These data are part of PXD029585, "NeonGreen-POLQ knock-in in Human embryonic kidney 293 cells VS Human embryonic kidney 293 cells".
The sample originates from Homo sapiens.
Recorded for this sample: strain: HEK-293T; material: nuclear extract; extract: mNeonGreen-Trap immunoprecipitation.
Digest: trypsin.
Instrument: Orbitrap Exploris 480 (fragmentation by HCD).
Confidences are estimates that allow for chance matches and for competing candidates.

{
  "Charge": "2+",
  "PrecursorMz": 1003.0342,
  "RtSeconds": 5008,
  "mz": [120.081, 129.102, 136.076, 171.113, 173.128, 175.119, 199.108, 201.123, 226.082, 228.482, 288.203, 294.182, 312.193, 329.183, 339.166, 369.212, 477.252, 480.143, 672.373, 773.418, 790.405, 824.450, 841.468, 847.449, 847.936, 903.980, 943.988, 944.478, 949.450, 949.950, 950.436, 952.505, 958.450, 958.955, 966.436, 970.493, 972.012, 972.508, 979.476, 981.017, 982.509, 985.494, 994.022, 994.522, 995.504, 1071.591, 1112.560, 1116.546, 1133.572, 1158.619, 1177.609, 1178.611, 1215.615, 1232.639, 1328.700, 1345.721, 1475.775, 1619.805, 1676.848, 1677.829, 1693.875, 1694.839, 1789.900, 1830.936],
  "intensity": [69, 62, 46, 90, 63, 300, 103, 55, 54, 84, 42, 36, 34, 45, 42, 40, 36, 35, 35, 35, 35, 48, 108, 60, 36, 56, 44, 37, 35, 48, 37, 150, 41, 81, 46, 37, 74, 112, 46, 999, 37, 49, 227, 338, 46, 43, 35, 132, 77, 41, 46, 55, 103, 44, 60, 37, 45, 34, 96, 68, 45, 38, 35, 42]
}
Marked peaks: y1 +R (175.119); y6 (841.468); y8 +YE (1133.572); y9 +V (1232.639); y10 +L (1345.721); y14 (1693.875); y15 2+ +L (903.980); y16 2+ +P (952.505); b2 +TP (199.108); b3 +L (312.193); b4 +G (369.212); b8 (773.418); b16 (1830.936); y3-NH3 (477.252); y6-NH3 (824.450); y8-NH3 (1116.546); y9-NH3 (1215.615); y10-NH3 (1328.700); y11-NH3 (1475.775); y13-NH3 (1619.805); y14-NH3 (1676.848); y16-NH3 2+ (943.988); b3-H2O (294.182); a2 (171.113); precursor-H2O 2+ (994.022); precursor-NH3 2+ (994.522); Imm-F (120.081); Imm-Y (136.076)
Leading candidate: TPLGGSFLVYESFLYRR - confident, 99%
Elemental formula: C95H141N23O25
Calculated mass: 2004.0469 Da
Precursor mass error: +3.5 ppm
Matched intensity: 48%
Cleavages seen: 9 of 16
Protein match: FLYWCH-type zinc finger-containing protein 1 (FLYWCH1, Q4VC44)
Neutral mass: 2004.054 Da
Residues whose order the peaks leave open: G5-F7, Y10-E11, S12-R16